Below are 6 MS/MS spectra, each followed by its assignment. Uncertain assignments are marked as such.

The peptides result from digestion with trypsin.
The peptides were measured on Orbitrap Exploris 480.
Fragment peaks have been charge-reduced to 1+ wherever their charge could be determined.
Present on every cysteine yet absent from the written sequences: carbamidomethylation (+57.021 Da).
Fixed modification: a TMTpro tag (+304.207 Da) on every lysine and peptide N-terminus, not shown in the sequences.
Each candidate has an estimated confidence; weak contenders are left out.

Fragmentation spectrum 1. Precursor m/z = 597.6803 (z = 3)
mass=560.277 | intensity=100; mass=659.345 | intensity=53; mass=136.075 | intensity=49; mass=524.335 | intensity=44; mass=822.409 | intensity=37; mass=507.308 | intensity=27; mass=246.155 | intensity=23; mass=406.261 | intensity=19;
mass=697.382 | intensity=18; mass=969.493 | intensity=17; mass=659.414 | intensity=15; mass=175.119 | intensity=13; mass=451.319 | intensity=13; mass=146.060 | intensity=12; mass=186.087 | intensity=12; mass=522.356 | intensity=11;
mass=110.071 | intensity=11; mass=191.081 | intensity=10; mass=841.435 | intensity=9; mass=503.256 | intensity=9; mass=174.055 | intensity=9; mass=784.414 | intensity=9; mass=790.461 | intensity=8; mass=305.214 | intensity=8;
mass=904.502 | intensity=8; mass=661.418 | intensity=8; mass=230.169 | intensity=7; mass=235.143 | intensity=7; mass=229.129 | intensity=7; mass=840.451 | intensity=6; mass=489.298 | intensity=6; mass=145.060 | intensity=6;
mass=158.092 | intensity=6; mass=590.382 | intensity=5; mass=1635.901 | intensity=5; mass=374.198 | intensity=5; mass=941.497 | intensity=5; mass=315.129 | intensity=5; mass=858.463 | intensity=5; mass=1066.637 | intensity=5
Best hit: ATLAENVEHAK (prob. 85%); alternatively none of these (prob. 15%)
Chemical formula: C66[13C]14H133N17[15N]4O24
Precursor mass error: +0.4 ppm
Explained intensity: 14%
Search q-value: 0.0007
Order not shown by the fragments: A1-L3, V7-E8
Identified fragments:
mass=560.277 | intensity=100 | id=?; mass=659.345 | intensity=53 | id=?; mass=136.075 | intensity=49 | id=?; mass=524.335 | intensity=44 | id=?; mass=822.409 | intensity=37 | id=?; mass=507.308 | intensity=27 | id=?; mass=246.155 | intensity=23 | id=?; mass=406.261 | intensity=19 | id=?;
mass=697.382 | intensity=18 | id=?; mass=969.493 | intensity=17 | id=?; mass=659.414 | intensity=15 | id=y(3); mass=175.119 | intensity=13 | id=?; mass=451.319 | intensity=13 | id=y(1); mass=146.060 | intensity=12 | id=?; mass=186.087 | intensity=12 | id=?; mass=522.356 | intensity=11 | id=y(2);
mass=110.071 | intensity=11 | id=immonium H; mass=191.081 | intensity=10 | id=?; mass=841.435 | intensity=9 | id=?; mass=503.256 | intensity=9 | id=?; mass=174.055 | intensity=9 | id=?; mass=784.414 | intensity=9 | id=?; mass=790.461 | intensity=8 | id=b(5); mass=305.214 | intensity=8 | id=intact tag;
mass=904.502 | intensity=8 | id=b(6); mass=661.418 | intensity=8 | id=b(4); mass=230.169 | intensity=7 | id=?; mass=235.143 | intensity=7 | id=?; mass=229.129 | intensity=7 | id=?; mass=840.451 | intensity=6 | id=?; mass=489.298 | intensity=6 | id=?; mass=145.060 | intensity=6 | id=?;
mass=158.092 | intensity=6 | id=?; mass=590.382 | intensity=5 | id=b(3); mass=1635.901 | intensity=5 | id=?; mass=374.198 | intensity=5 | id=?; mass=941.497 | intensity=5 | id=?; mass=315.129 | intensity=5 | id=?; mass=858.463 | intensity=5 | id=?; mass=1066.637 | intensity=5 | id=?

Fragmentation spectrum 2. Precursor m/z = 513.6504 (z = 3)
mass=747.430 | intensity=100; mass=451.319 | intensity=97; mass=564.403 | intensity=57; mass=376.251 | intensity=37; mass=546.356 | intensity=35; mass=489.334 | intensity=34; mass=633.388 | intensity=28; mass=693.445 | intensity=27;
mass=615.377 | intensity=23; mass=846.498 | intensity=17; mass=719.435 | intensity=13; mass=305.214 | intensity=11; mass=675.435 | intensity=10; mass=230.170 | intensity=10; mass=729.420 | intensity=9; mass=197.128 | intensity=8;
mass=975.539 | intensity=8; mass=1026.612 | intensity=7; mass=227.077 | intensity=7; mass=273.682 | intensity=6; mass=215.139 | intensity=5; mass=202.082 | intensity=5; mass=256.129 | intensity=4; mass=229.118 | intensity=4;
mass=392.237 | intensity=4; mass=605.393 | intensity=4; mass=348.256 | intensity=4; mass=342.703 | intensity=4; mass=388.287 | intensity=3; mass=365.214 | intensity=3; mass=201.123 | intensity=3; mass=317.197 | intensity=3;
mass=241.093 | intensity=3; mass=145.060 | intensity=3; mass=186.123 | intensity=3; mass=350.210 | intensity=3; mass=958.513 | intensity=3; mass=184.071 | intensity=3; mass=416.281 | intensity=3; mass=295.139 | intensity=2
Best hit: ALGSNVEIK (prob. 99%)
Chemical formula: C56[13C]14H121N13[15N]4O20
Precursor mass error: -2.0 ppm
Explained intensity: 87%
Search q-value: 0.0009
Order not shown by the fragments: none
Identified fragments:
mass=747.430 | intensity=100 | id=b(5); mass=451.319 | intensity=97 | id=y(1); mass=564.403 | intensity=57 | id=y(2); mass=376.251 | intensity=37 | id=b(1); mass=546.356 | intensity=35 | id=b(3); mass=489.334 | intensity=34 | id=b(2); mass=633.388 | intensity=28 | id=b(4); mass=693.445 | intensity=27 | id=y(3);
mass=615.377 | intensity=23 | id=b(4)-H2O; mass=846.498 | intensity=17 | id=b(6); mass=719.435 | intensity=13 | id=a(5); mass=305.214 | intensity=11 | id=intact tag; mass=675.435 | intensity=10 | id=y(3)-H2O; mass=230.170 | intensity=10 | id=?; mass=729.420 | intensity=9 | id=b(5)-H2O; mass=197.128 | intensity=8 | id=?;
mass=975.539 | intensity=8 | id=b(7); mass=1026.612 | intensity=7 | id=?; mass=227.077 | intensity=7 | id=?; mass=273.682 | intensity=6 | id=?; mass=215.139 | intensity=5 | id=?; mass=202.082 | intensity=5 | id=internal SN; mass=256.129 | intensity=4 | id=?; mass=229.118 | intensity=4 | id=internal VE;
mass=392.237 | intensity=4 | id=?; mass=605.393 | intensity=4 | id=a(4); mass=348.256 | intensity=4 | id=a(1); mass=342.703 | intensity=4 | id=?; mass=388.287 | intensity=3 | id=?; mass=365.214 | intensity=3 | id=?; mass=201.123 | intensity=3 | id=internal VE-CO; mass=317.197 | intensity=3 | id=?;
mass=241.093 | intensity=3 | id=?; mass=145.060 | intensity=3 | id=internal GS; mass=186.123 | intensity=3 | id=?; mass=350.210 | intensity=3 | id=?; mass=958.513 | intensity=3 | id=b(7)-NH3; mass=184.071 | intensity=3 | id=internal SN-H2O; mass=416.281 | intensity=3 | id=?; mass=295.139 | intensity=2 | id=?

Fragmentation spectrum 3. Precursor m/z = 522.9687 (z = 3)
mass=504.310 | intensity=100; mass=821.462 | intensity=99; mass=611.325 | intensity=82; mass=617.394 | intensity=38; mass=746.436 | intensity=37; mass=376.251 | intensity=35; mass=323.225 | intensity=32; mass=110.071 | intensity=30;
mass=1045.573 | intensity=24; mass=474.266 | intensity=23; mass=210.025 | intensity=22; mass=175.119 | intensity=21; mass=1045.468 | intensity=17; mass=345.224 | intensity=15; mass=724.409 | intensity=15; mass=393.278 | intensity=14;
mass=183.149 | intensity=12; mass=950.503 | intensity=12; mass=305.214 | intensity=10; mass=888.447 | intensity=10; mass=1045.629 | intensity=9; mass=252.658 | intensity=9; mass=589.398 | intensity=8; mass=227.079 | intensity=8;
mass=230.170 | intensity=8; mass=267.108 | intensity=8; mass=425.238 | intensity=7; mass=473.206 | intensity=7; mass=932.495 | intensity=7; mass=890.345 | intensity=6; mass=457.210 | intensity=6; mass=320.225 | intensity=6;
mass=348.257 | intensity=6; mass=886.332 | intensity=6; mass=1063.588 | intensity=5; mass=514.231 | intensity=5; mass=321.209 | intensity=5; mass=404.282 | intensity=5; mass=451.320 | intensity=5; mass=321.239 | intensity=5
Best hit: AQIEPIHEAVR (prob. 99%)
Chemical formula: C63[13C]7H116N18[15N]2O20
Precursor mass error: -0.5 ppm
Explained intensity: 74%
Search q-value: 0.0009
Order not shown by the fragments: A9-V10
Identified fragments:
mass=504.310 | intensity=100 | id=b(2); mass=821.462 | intensity=99 | id=y(7); mass=611.325 | intensity=82 | id=y(5); mass=617.394 | intensity=38 | id=b(3); mass=746.436 | intensity=37 | id=b(4); mass=376.251 | intensity=35 | id=b(1); mass=323.225 | intensity=32 | id=?; mass=110.071 | intensity=30 | id=immonium H;
mass=1045.573 | intensity=24 | id=y(9)-H2O; mass=474.266 | intensity=23 | id=y(4); mass=210.025 | intensity=22 | id=?; mass=175.119 | intensity=21 | id=y(1); mass=1045.468 | intensity=17 | id=?; mass=345.224 | intensity=15 | id=y(3); mass=724.409 | intensity=15 | id=y(6); mass=393.278 | intensity=14 | id=?;
mass=183.149 | intensity=12 | id=?; mass=950.503 | intensity=12 | id=y(8); mass=305.214 | intensity=10 | id=intact tag; mass=888.447 | intensity=10 | id=?; mass=1045.629 | intensity=9 | id=?; mass=252.658 | intensity=9 | id=?; mass=589.398 | intensity=8 | id=a(3); mass=227.079 | intensity=8 | id=?;
mass=230.170 | intensity=8 | id=?; mass=267.108 | intensity=8 | id=internal HE; mass=425.238 | intensity=7 | id=?; mass=473.206 | intensity=7 | id=?; mass=932.495 | intensity=7 | id=y(8)-H2O; mass=890.345 | intensity=6 | id=?; mass=457.210 | intensity=6 | id=?; mass=320.225 | intensity=6 | id=?;
mass=348.257 | intensity=6 | id=a(1); mass=886.332 | intensity=6 | id=?; mass=1063.588 | intensity=5 | id=y(9); mass=514.231 | intensity=5 | id=?; mass=321.209 | intensity=5 | id=?; mass=404.282 | intensity=5 | id=?; mass=451.320 | intensity=5 | id=?; mass=321.239 | intensity=5 | id=?

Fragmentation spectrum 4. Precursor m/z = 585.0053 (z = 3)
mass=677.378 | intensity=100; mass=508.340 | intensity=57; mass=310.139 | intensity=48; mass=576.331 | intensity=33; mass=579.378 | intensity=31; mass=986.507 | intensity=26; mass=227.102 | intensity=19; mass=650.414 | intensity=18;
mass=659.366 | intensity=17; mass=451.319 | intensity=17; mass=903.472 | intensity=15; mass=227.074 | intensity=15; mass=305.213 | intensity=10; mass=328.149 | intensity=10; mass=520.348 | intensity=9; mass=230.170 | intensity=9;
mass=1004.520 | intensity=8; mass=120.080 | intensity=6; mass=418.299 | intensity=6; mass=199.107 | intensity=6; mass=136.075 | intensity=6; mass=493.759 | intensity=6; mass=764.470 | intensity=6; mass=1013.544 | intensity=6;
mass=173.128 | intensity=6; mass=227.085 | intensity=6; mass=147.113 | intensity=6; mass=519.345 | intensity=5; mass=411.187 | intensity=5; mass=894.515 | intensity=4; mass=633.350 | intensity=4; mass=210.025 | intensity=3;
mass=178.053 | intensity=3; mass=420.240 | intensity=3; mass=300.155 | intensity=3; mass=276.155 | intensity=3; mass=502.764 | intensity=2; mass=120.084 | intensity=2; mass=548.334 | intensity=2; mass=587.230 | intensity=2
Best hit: DGVTPETVAAGK (prob. 99%)
Chemical formula: C64[13C]14H131N15[15N]4O25
Precursor mass error: +1.5 ppm
Explained intensity: 77%
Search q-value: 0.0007
Order not shown by the fragments: G2-V3, P5-E6
Identified fragments:
mass=677.378 | intensity=100 | id=b(4); mass=508.340 | intensity=57 | id=y(2); mass=310.139 | intensity=48 | id=internal TPE-H2O; mass=576.331 | intensity=33 | id=b(3); mass=579.378 | intensity=31 | id=y(3); mass=986.507 | intensity=26 | id=b(7)-H2O; mass=227.102 | intensity=19 | id=internal PE; mass=650.414 | intensity=18 | id=y(4);
mass=659.366 | intensity=17 | id=b(4)-H2O; mass=451.319 | intensity=17 | id=y(1); mass=903.472 | intensity=15 | id=b(6); mass=227.074 | intensity=15 | id=?; mass=305.213 | intensity=10 | id=intact tag; mass=328.149 | intensity=10 | id=internal TPE; mass=520.348 | intensity=9 | id=?; mass=230.170 | intensity=9 | id=?;
mass=1004.520 | intensity=8 | id=b(7); mass=120.080 | intensity=6 | id=?; mass=418.299 | intensity=6 | id=?; mass=199.107 | intensity=6 | id=internal TP; mass=136.075 | intensity=6 | id=?; mass=493.759 | intensity=6 | id=?; mass=764.470 | intensity=6 | id=?; mass=1013.544 | intensity=6 | id=?;
mass=173.128 | intensity=6 | id=?; mass=227.085 | intensity=6 | id=?; mass=147.113 | intensity=6 | id=?; mass=519.345 | intensity=5 | id=?; mass=411.187 | intensity=5 | id=?; mass=894.515 | intensity=4 | id=?; mass=633.350 | intensity=4 | id=?; mass=210.025 | intensity=3 | id=?;
mass=178.053 | intensity=3 | id=?; mass=420.240 | intensity=3 | id=b(1); mass=300.155 | intensity=3 | id=?; mass=276.155 | intensity=3 | id=?; mass=502.764 | intensity=2 | id=?; mass=120.084 | intensity=2 | id=?; mass=548.334 | intensity=2 | id=a(3); mass=587.230 | intensity=2 | id=?

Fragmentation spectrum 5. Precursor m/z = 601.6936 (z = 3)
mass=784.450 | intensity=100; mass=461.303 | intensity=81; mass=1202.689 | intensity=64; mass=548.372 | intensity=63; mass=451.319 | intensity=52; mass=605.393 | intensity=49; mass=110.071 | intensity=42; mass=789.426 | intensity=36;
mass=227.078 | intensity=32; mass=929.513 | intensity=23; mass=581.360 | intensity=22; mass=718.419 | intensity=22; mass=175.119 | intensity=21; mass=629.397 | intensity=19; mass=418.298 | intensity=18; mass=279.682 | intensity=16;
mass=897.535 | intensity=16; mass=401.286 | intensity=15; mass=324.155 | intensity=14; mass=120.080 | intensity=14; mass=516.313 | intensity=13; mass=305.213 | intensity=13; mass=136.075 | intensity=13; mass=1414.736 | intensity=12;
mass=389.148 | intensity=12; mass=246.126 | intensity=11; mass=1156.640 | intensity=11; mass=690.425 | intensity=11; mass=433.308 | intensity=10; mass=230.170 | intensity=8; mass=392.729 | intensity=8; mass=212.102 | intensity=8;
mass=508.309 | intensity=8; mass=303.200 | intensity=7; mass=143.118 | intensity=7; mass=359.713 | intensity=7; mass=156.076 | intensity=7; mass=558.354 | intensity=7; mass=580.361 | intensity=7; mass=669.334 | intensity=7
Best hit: GVPPEIMGIGPK (prob. 99%)
Chemical formula: C70[13C]14H141N15[15N]4O21S
Precursor mass error: -1.7 ppm
Explained intensity: 45%
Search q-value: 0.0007
Order not shown by the fragments: G1-V2, P4-E5, M7-I9
Identified fragments:
mass=784.450 | intensity=100 | id=b(5); mass=461.303 | intensity=81 | id=b(2); mass=1202.689 | intensity=64 | id=?; mass=548.372 | intensity=63 | id=y(2); mass=451.319 | intensity=52 | id=y(1); mass=605.393 | intensity=49 | id=y(3); mass=110.071 | intensity=42 | id=?; mass=789.426 | intensity=36 | id=?;
mass=227.078 | intensity=32 | id=?; mass=929.513 | intensity=23 | id=?; mass=581.360 | intensity=22 | id=?; mass=718.419 | intensity=22 | id=?; mass=175.119 | intensity=21 | id=?; mass=629.397 | intensity=19 | id=?; mass=418.298 | intensity=18 | id=?; mass=279.682 | intensity=16 | id=?;
mass=897.535 | intensity=16 | id=b(6); mass=401.286 | intensity=15 | id=?; mass=324.155 | intensity=14 | id=internal PPE; mass=120.080 | intensity=14 | id=?; mass=516.313 | intensity=13 | id=?; mass=305.213 | intensity=13 | id=intact tag; mass=136.075 | intensity=13 | id=?; mass=1414.736 | intensity=12 | id=?;
mass=389.148 | intensity=12 | id=?; mass=246.126 | intensity=11 | id=?; mass=1156.640 | intensity=11 | id=?; mass=690.425 | intensity=11 | id=?; mass=433.308 | intensity=10 | id=a(2); mass=230.170 | intensity=8 | id=?; mass=392.729 | intensity=8 | id=?; mass=212.102 | intensity=8 | id=?;
mass=508.309 | intensity=8 | id=?; mass=303.200 | intensity=7 | id=y(3)^2+; mass=143.118 | intensity=7 | id=?; mass=359.713 | intensity=7 | id=?; mass=156.076 | intensity=7 | id=?; mass=558.354 | intensity=7 | id=b(3); mass=580.361 | intensity=7 | id=?; mass=669.334 | intensity=7 | id=?

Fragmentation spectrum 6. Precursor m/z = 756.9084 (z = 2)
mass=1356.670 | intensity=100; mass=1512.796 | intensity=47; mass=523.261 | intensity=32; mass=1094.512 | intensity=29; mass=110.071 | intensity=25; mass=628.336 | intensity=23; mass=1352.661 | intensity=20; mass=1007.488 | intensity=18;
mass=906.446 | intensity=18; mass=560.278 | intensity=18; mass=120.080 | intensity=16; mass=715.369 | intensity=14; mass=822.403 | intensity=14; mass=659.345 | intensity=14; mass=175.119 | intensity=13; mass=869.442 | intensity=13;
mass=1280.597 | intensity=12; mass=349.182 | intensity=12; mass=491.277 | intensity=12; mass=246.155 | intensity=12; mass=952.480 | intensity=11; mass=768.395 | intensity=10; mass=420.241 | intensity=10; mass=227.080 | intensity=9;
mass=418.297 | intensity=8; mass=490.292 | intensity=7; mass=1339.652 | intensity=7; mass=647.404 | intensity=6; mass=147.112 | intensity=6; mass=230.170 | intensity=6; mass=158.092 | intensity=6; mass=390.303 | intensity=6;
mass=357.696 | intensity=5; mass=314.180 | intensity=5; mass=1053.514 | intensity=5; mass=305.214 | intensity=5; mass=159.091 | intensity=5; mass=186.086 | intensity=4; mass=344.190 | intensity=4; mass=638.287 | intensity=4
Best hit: ITGAVEDSGGFR (prob. 60%); alternatively LTGAVEDSGGFR (prob. 30%)
Identified fragments for the first candidate:
mass=1356.670 | intensity=100 | id=?; mass=1512.796 | intensity=47 | id=precursor; mass=523.261 | intensity=32 | id=y(5); mass=1094.512 | intensity=29 | id=?; mass=110.071 | intensity=25 | id=?; mass=628.336 | intensity=23 | id=?; mass=1352.661 | intensity=20 | id=?; mass=1007.488 | intensity=18 | id=?;
mass=906.446 | intensity=18 | id=?; mass=560.278 | intensity=18 | id=?; mass=120.080 | intensity=16 | id=immonium F; mass=715.369 | intensity=14 | id=?; mass=822.403 | intensity=14 | id=?; mass=659.345 | intensity=14 | id=?; mass=175.119 | intensity=13 | id=y(1); mass=869.442 | intensity=13 | id=?;
mass=1280.597 | intensity=12 | id=?; mass=349.182 | intensity=12 | id=?; mass=491.277 | intensity=12 | id=?; mass=246.155 | intensity=12 | id=?; mass=952.480 | intensity=11 | id=?; mass=768.395 | intensity=10 | id=?; mass=420.241 | intensity=10 | id=?; mass=227.080 | intensity=9 | id=?;
mass=418.297 | intensity=8 | id=b(1); mass=490.292 | intensity=7 | id=?; mass=1339.652 | intensity=7 | id=?; mass=647.404 | intensity=6 | id=b(4); mass=147.112 | intensity=6 | id=?; mass=230.170 | intensity=6 | id=?; mass=158.092 | intensity=6 | id=y(1)-NH3; mass=390.303 | intensity=6 | id=a(1);
mass=357.696 | intensity=5 | id=?; mass=314.180 | intensity=5 | id=?; mass=1053.514 | intensity=5 | id=?; mass=305.214 | intensity=5 | id=intact tag; mass=159.091 | intensity=5 | id=?; mass=186.086 | intensity=4 | id=?; mass=344.190 | intensity=4 | id=?; mass=638.287 | intensity=4 | id=y(6)